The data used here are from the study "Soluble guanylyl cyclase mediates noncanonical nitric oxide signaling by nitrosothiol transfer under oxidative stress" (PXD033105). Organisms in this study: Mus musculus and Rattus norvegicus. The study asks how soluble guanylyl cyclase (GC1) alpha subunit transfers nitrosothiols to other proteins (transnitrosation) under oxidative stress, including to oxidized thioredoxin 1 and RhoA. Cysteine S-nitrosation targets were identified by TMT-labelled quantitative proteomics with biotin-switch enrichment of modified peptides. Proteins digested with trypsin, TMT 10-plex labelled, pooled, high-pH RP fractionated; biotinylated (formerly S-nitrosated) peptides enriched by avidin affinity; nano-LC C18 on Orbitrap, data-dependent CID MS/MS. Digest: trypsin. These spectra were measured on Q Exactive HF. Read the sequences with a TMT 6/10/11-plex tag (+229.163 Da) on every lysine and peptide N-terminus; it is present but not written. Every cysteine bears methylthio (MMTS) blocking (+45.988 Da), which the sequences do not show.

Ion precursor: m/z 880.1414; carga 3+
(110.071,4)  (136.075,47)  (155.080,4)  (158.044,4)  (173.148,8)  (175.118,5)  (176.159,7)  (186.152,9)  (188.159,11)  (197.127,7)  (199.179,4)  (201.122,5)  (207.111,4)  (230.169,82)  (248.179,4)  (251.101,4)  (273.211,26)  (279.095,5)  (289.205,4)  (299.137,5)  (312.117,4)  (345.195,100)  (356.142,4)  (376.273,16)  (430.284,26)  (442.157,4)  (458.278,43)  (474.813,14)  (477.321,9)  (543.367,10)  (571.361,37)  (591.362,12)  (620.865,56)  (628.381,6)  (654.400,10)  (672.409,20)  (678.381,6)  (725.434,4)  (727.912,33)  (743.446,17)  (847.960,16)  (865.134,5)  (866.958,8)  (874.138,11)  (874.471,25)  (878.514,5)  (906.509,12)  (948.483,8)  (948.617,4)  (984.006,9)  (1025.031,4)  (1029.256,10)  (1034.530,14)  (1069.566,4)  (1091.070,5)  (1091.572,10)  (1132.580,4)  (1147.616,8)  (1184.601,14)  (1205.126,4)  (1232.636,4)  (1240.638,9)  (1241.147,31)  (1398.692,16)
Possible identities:
1) DLLTAYYDVDYEKNTK [0.99]
Molecular formula: C112[13C]12H191N22[15N]3O37
Bonds covered: 14 of 15
Source protein: Protein disulfide-isomerase A3 (Pdia3, P11598)
Location: 259-274
Taxon: Rattus norvegicus
Stretches of unproven order: Y11-E12
Fragment matches:
(110.071,4)[?]  (136.075,47)[Imm-Y]  (155.080,4)[?]  (158.044,4)[?]  (173.148,8)[?]  (175.118,5)[?]  (176.159,7)[?]  (186.152,9)[?]  (188.159,11)[?]  (197.127,7)[?]  (199.179,4)[?]  (201.122,5)[?]  (207.111,4)[?]  (230.169,82)[whole tag]  (248.179,4)[?]  (251.101,4)[internal-YD-CO]  (273.211,26)[?]  (279.095,5)[internal-YD]  (289.205,4)[?]  (299.137,5)[?]  (312.117,4)[?]  (345.195,100)[b1]  (356.142,4)[?]  (376.273,16)[y1]  (430.284,26)[a2]  (442.157,4)[internal-YYD]  (458.278,43)[b2]  (474.813,14)[y4++]  (477.321,9)[y2]  (543.367,10)[a3]  (571.361,37)[b3]  (591.362,12)[y3]  (620.865,56)[y6++]  (628.381,6)[?]  (654.400,10)[b4-H2O]  (672.409,20)[b4]  (678.381,6)[y7++]  (725.434,4)[b5-H2O]  (727.912,33)[y8++]  (743.446,17)[b5]  (847.960,16)[?]  (865.134,5)[?]  (866.958,8)[y10++]  (874.138,11)[precursor-H2O+++]  (874.471,25)[precursor-NH3+++]  (878.514,5)[a6]  (906.509,12)[b6]  (948.483,8)[y11++]  (948.617,4)[y4]  (984.006,9)[y12++]  (1025.031,4)[?]  (1029.256,10)[?]  (1034.530,14)[y13++]  (1069.566,4)[b7]  (1091.070,5)[y14++]  (1091.572,10)[y14++ isotope]  (1132.580,4)[?]  (1147.616,8)[y15++]  (1184.601,14)[b8]  (1205.126,4)[?]  (1232.636,4)[?]  (1240.638,9)[?]  (1241.147,31)[?]  (1398.692,16)[b10]